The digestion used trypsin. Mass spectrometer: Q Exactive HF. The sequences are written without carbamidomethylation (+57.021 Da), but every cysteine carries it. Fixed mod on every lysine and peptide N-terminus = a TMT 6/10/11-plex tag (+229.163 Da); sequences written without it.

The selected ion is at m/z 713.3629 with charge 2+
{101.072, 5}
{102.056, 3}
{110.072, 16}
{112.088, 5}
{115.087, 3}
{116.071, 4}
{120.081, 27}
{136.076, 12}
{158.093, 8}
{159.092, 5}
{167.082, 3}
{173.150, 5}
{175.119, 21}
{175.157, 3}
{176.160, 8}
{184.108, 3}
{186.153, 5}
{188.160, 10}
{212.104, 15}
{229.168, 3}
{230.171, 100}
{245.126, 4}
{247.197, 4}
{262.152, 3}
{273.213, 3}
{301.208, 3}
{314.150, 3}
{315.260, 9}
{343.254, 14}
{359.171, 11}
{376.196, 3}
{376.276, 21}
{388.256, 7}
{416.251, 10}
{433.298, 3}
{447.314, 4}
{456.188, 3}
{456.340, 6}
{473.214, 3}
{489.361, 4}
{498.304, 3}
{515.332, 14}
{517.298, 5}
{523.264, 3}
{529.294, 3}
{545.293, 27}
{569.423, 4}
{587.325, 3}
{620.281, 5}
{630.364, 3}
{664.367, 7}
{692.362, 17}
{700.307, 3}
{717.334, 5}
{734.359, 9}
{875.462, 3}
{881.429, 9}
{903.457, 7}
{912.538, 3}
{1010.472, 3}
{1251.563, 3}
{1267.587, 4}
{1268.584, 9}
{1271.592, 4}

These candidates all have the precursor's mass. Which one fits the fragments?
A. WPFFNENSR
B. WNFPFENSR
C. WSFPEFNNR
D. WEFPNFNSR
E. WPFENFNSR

The peptide is WEFPNFNSR (D). Matched b and y ions per candidate: 5 for A, 5 for B, 3 for C, 11 for D and 7 for E.

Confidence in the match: 99%
Peak identities: 230.171 is whole tag, 120.081 is imm F, 545.293 is b2, 175.119 is y1, 692.362 is b3, 359.171 is y3-NH3, 416.251 is b1, 881.429 is y7, 734.359 is y6, 158.093 is y1-NH3, 903.457 is b5, 664.367 is a3, 388.256 is a1, 517.298 is a2, 112.088 is imm R-NH3, 159.092 is imm W, 717.334 is y6-NH3, 620.281 is y5-NH3, 245.126 is y2-NH3, 262.152 is y2, 523.264 is y4, 1010.472 is y8, 102.056 is imm E, 376.196 is y3, 473.214 is internal PNFN, 875.462 is a5